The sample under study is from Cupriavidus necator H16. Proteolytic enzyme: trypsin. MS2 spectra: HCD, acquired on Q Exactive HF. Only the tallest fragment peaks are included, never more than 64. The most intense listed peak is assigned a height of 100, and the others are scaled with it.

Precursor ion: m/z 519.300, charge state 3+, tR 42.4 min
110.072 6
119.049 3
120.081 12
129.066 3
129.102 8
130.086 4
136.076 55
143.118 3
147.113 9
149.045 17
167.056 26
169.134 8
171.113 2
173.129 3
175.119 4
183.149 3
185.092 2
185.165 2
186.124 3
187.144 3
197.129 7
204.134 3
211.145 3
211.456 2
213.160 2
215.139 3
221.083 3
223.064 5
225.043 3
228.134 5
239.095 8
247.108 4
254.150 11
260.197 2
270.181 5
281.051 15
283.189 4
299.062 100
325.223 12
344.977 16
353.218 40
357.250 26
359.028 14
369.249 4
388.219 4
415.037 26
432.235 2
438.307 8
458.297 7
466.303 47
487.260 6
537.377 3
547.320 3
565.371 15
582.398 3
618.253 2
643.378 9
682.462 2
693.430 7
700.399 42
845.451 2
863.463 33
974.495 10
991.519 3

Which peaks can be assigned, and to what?
147.113 = y1+ +K, 260.197 = y2+ +L, 357.250 = y3+ +P, 458.297 = y4+ +T, 643.378 = y6+ +GQ, 700.399 = y7+ +G, 863.463 = y8+ +Y, 432.235 = y8++, 991.519 = y9+ +Q, 197.129 = b2+ +PV, 254.150 = b3+ +G, 353.218 = b4+ +V, 466.303 = b5+ +I, 565.371 = b6+ +V, 693.430 = b7+ +Q, 129.102 = y1-H2O+, 130.086 = y1-NH3+, 845.451 = y8-H2O+, 974.495 = y9-NH3+, 487.260 = y9-H2O++, 169.134 = a2+, 325.223 = a4+, 438.307 = a5+, 537.377 = a6+, 183.149 = PL-CO internal, 185.165 = VI-CO internal, 211.145 = PL internal, 213.160 = VI internal, 228.134 = VQ internal, 270.181 = GVI internal, 369.249 = VGVI internal, 136.076 = imm. Y

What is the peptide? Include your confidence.
PVGVIVQYGGQTPLK 0.99

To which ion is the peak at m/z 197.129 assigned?
That peak, m/z 197.129, is b2+: the first 2 residues (PV), charge 1+.

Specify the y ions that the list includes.
y1, y2, y3, y4, y6, y7, y8 and y9.